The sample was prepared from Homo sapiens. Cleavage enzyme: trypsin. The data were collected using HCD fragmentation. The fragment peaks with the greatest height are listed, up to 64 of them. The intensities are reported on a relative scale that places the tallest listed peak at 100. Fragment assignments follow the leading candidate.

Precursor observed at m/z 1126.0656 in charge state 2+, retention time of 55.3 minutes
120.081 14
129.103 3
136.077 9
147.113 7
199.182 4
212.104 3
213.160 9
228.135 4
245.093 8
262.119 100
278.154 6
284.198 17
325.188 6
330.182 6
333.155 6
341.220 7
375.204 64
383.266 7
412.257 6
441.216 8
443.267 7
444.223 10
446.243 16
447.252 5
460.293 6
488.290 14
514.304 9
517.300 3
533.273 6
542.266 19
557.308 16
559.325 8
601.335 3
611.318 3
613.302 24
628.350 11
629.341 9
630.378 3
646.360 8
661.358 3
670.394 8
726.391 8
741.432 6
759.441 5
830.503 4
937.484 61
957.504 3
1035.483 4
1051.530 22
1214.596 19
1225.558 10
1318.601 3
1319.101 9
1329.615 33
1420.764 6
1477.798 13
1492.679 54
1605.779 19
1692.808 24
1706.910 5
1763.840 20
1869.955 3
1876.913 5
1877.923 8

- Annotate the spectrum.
  262.119	b2
375.204	b3
937.484	y8
1492.679	y12
1329.615	y11
1692.808	y14
613.302	y5
1051.530	y9
1763.840	y15
1605.779	y13
542.266	y4
1214.596	y10
488.290	b4
120.081	immonium F
628.350	b6-H2O
629.341	b6-NH3
136.077	immonium Y
726.391	y6
646.360	b6
441.216	y3
1877.923	y16 iso1
559.325	b5
245.093	b2-NH3
341.220	int. NII
147.113	y1
741.432	b7-H2O
325.188	int. PNL
278.154	y2
412.257	int. NIIA
460.293	a4
759.441	b7
1876.913	y16
228.135	int. NI
212.104	int. NP
129.103	y1-H2O

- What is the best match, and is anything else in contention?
  FNIIASLYDYNPNLATYMK
Match probability: 0.99
Alternatives: none found

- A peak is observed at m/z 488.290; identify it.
  Peak at m/z 488.290, assigned b4: the first 4 residues (FNII), charge 1+.

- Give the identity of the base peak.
  That peak, m/z 262.119, is b2: the first 2 residues (FN), charge 1+.